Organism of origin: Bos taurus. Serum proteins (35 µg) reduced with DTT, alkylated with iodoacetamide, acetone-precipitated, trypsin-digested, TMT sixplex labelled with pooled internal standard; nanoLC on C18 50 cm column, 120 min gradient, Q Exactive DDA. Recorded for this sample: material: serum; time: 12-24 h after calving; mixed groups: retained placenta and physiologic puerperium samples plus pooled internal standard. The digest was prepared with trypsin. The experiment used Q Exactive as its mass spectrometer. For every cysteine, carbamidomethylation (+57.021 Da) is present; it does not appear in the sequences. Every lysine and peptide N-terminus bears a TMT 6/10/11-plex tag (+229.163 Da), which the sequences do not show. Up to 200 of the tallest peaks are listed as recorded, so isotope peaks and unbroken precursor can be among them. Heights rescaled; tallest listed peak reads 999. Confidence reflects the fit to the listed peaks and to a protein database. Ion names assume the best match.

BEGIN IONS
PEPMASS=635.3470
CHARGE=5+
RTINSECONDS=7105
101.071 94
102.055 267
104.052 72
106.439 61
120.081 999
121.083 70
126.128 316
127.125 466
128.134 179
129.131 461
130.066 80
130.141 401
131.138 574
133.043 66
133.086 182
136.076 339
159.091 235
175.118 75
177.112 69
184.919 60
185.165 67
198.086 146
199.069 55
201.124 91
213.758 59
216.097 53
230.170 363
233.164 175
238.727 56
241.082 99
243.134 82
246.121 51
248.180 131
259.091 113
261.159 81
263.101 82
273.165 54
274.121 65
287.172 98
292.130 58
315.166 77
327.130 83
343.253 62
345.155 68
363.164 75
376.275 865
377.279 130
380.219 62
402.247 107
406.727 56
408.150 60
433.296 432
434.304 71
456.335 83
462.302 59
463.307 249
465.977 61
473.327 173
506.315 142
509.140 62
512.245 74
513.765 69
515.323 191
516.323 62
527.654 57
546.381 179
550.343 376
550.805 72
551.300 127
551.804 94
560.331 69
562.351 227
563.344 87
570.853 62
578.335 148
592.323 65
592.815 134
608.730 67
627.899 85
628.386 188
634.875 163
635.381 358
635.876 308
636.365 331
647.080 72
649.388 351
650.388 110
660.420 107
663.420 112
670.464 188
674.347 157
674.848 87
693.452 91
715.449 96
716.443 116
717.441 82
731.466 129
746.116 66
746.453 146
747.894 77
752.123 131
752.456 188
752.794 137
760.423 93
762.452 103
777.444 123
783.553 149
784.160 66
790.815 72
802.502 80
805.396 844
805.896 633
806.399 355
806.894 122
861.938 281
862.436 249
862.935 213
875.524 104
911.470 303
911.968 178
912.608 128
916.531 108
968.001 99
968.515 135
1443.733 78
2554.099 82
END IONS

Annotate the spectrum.
m/z 376.275: y1
m/z 562.351: y2
m/z 649.388: y3
m/z 777.444: y4
m/z 343.253: b1
m/z 456.335: b2
m/z 628.386: b4
m/z 592.815: b9^2+
m/z 674.347: b10^2+
m/z 805.396: b12^2+
m/z 861.938: b13^2+
m/z 911.470: b14^2+
m/z 968.001: b15^2+
m/z 273.165: y2-NH3^2+
m/z 760.423: y4-NH3
m/z 380.219: y4-H2O^2+
m/z 198.086: internal GSA-H2O
m/z 216.097: internal GSA
m/z 292.130: internal FGS
m/z 315.166: internal VQS
m/z 363.164: internal FGSA
m/z 101.071: imm. Q
m/z 104.052: imm. M
m/z 120.081: imm. F
m/z 136.076: imm. Y
m/z 159.091: imm. W
m/z 230.170: intact tag
m/z 126.128: tag reporter
m/z 127.125: tag reporter
m/z 128.134: tag reporter
m/z 129.131: tag reporter
m/z 130.141: tag reporter
m/z 131.138: tag reporter
m/z 121.083: imm. F M+1
m/z 377.279: y1 M+1
m/z 650.388: y3 M+1
m/z 674.848: b10^2+ M+1
m/z 805.896: b12^2+ M+1
m/z 806.399: b12^2+ M+2
m/z 806.894: b12^2+ M+3
m/z 862.436: b13^2+ M+1
m/z 862.935: b13^2+ M+2
m/z 911.968: b14^2+ M+1

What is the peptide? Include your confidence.
ILGDMRPGDYFDLVLFGSAVQSWK (confidence 99%)

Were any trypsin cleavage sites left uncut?
Count: 0.

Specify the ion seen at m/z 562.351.
m/z 562.351 is due to y2, that is, the last 2 residues (WK), charge 1+.

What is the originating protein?
Inter-alpha-trypsin inhibitor heavy chain H1 (ITIH1, Q0VCM5), residues 313 to 336.